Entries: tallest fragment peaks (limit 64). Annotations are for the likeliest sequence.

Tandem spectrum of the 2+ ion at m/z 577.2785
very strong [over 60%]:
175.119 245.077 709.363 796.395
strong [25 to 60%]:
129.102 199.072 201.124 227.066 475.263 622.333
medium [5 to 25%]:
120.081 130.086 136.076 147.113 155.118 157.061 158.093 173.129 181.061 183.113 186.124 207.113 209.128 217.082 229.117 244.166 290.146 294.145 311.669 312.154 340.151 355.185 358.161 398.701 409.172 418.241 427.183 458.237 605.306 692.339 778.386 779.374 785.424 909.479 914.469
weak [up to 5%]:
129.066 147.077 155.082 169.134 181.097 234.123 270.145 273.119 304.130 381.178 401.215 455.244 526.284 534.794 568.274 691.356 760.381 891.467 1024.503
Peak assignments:
m/z 175.119: y1
m/z 290.146: y2
m/z 418.241: y3
m/z 475.263: y4
m/z 622.333: y5
m/z 311.669: y5++
m/z 709.363: y6
m/z 355.185: y6++
m/z 796.395: y7
m/z 398.701: y7++
m/z 909.479: y8
m/z 455.244: y8++
m/z 1024.503: y9
m/z 245.077: b2
m/z 358.161: b3
m/z 158.093: y1-NH3
m/z 273.119: y2-NH3
m/z 401.215: y3-NH3
m/z 458.237: y4-NH3
m/z 605.306: y5-NH3
m/z 691.356: y6-H2O
m/z 692.339: y6-NH3
m/z 778.386: y7-H2O
m/z 779.374: y7-NH3
m/z 891.467: y8-H2O
m/z 227.066: b2-H2O
m/z 340.151: b3-H2O
m/z 427.183: b4-H2O
m/z 217.082: a2
m/z 568.274: precursor-H2O++
m/z 173.129: internal-LS-CO
m/z 183.113: internal-LS-H2O
m/z 186.124: internal-GK
m/z 201.124: internal-LS
m/z 229.117: internal-DL
m/z 120.081: immonium F
Ranking:
- EDLSSFGKDR - 99%
Modifications: none; Formula: C48H76N14O19; Calculated mass: 1152.5411 Da; Precursor mass error: +1.2 ppm; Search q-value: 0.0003; Protein match: ABC transporter, periplasmic substrate-binding protein (TDE_0386, Q73QQ7); Position in protein: 315-324; Organism: Treponema denticola; Stretches of unproven order: none

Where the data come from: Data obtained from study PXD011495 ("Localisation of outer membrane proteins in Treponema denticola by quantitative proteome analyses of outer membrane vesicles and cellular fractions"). The biological material was derived from Treponema denticola ATCC 35405. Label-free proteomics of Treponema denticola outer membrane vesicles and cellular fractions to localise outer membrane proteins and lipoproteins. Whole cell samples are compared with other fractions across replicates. Recorded for this sample: strain: ATCC 35405. Digest: trypsin. Recorded with HCD fragmentation (instrument: Q Exactive).